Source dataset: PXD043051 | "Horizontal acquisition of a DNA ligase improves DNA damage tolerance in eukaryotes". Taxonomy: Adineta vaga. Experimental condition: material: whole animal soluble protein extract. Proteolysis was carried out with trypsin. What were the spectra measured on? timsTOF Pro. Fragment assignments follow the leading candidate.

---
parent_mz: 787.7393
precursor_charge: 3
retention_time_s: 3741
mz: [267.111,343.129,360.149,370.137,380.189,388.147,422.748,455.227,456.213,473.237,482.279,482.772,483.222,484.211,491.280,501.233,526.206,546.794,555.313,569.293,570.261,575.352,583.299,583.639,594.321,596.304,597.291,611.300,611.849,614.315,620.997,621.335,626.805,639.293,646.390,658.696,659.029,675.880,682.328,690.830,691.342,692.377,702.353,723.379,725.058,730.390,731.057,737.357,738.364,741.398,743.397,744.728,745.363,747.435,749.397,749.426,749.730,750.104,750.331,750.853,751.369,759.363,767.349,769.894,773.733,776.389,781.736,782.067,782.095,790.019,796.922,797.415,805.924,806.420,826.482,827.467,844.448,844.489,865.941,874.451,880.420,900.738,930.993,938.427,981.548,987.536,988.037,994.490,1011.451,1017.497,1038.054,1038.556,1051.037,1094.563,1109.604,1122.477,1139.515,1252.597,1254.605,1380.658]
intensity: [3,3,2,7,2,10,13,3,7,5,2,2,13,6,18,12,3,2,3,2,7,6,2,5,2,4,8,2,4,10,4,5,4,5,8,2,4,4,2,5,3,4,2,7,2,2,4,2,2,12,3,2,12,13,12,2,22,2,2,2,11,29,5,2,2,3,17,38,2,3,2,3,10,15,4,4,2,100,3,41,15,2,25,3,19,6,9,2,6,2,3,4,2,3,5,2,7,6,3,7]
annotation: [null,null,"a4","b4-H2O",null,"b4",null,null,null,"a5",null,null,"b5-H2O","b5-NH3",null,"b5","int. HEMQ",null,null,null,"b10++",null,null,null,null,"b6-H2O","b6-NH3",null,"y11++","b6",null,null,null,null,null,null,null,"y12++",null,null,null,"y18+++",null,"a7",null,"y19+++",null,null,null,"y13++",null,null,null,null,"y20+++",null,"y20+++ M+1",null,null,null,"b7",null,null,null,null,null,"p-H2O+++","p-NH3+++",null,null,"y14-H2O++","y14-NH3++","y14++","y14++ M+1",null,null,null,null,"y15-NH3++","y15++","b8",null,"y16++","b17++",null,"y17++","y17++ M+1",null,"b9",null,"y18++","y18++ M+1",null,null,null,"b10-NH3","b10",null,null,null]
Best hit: DGNTLLHEMQVQH[Oxidation]PTASLIAR[Methyl] (confidence 0.20); DGNTLLHEMQVQHP[Oxidation]TASLIAR[Methyl] (confidence 0.20); other (confidence 0.60)
Precursor neutral mass: 2360.196 Da